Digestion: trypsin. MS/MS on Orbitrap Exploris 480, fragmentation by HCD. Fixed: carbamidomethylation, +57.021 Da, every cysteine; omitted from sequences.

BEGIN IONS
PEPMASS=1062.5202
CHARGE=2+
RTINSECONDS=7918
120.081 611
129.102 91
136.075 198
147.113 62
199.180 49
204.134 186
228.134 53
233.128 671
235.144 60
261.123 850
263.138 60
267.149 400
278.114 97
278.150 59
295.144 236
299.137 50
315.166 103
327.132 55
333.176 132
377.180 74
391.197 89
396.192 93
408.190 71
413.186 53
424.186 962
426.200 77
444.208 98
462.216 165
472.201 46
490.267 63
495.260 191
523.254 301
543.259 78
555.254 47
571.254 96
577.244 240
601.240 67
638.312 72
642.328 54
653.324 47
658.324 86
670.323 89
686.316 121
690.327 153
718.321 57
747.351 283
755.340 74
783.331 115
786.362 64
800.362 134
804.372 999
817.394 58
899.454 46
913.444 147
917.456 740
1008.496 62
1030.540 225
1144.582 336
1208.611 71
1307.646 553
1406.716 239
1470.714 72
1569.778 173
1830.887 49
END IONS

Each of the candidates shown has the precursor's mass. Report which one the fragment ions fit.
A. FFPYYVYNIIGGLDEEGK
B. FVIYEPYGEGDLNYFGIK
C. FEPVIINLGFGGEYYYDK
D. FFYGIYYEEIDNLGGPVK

A, i.e. FFPYYVYNIIGGLDEEGK.

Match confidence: 99%
Annotated peaks:
y1 147.113
y2 204.134
y3 333.176
y4 462.216
y5 577.244
y6 690.327
y7 747.351
y8 804.372
y9 917.456
y10 1030.540
y11 1144.582
y12 1307.646
y13 1406.716
y14 1569.778
b2 295.144
b4 555.254
b5 718.321
b6 817.394
y1-18 129.102
y3-18 315.166
y4-18 444.208
y8-18 786.362
a2 267.149
internal NI 228.134
internal PY-28 233.128
internal YV-28 235.144
internal PY 261.123
internal YV 263.138
internal YN 278.114
internal YY-28 299.137
internal YY 327.132
internal VYN 377.180
internal YNI 391.197
internal FPY 408.190
internal PYY 424.186
internal YYV 426.200
internal VYNI 490.267
internal PYYV 523.254
internal FPYY 571.254
internal PYYVY 686.316
internal PYYVYN 800.362
immonium F 120.081
immonium Y 136.075